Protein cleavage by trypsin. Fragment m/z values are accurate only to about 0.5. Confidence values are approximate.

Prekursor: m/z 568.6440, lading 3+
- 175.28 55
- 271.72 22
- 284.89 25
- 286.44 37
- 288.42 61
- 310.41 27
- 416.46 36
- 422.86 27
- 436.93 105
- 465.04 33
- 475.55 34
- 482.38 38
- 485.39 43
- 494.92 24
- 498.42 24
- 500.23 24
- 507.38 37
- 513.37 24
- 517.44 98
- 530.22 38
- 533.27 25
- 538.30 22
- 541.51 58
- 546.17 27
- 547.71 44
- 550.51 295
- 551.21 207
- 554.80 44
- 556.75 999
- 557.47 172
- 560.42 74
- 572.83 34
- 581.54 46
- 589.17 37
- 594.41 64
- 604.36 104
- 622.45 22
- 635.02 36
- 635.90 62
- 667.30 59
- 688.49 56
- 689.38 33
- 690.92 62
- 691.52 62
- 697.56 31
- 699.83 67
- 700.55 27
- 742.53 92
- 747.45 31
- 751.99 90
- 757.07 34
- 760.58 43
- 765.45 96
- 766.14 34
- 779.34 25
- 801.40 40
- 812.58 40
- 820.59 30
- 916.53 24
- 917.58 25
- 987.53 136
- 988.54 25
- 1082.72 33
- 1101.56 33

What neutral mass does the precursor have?
It comes to 1702.910 Da, via (m/z − 1.00728) × 3.

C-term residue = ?
R, arginine.

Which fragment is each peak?
175.28 = y1, 288.42 = y2, 416.46 = y3, 517.44 = y4, 604.36 = y5, 760.58 = y14 2+, 688.49 = b7, 436.93 = b9 2+, 987.53 = b10, 551.21 = b11 2+, 765.45 = b15 2+, 550.51 = y10-H2O 2+, 482.38 = b5-H2O, 689.38 = b7 13C, 988.54 = b10 13C

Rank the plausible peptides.
LASVESTLADLSTQLR
Posterior probability: 0.99

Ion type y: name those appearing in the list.
y1, y2, y3, y4, y5 and y14.

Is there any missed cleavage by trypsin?
No site was missed.

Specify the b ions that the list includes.
b7, b9, b10, b11 and b15.